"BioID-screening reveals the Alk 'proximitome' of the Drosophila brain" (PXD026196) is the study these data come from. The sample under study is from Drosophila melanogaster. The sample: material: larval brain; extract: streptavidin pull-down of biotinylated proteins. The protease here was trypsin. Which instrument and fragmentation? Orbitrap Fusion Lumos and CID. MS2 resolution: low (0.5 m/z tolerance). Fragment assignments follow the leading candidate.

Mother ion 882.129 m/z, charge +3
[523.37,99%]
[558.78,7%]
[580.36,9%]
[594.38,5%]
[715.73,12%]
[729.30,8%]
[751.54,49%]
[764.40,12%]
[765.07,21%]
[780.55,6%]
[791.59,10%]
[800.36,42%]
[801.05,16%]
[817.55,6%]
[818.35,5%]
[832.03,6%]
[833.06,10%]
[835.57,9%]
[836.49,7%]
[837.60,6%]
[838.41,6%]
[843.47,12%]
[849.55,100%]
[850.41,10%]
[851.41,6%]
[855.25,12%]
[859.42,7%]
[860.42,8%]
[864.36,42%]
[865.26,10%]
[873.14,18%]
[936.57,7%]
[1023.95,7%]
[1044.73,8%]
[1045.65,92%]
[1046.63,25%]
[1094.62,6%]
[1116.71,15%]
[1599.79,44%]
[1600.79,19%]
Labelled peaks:
580.36: y2 +EK[TMTpro]
780.55: y4 +TV
1045.65: y7 +PPA
523.37: y7^2+
1116.71: y8 +A
558.78: y8^2+
855.25: y14^2+
764.40: b5
835.57: b6 +A
936.57: b7 +T
1094.62: b9 +SA
729.30: b12^2+ +S[Phospho]PV
765.07: b13^2+ +A
1599.79: b14 +A
800.36: b14^2+
817.55: b6-H2O
715.73: b13-H3PO4^2+
751.54: b14-H3PO4^2+
791.59: b14-H2O^2+
1023.95: b19-H2O^2+
849.55: prec-H3PO4^3+
1046.63: y7 M+1
1600.79: b14 M+1
Assignment: [TMTpro]-SDSAVATSAS[Phospho]PVAAPPATVEK[TMTpro] - 90%
Intensity explained: 77%; Order not shown by the fragments: S1-V5, S8-A9, S10-V12, P15-A17, T18-V19, E20-K21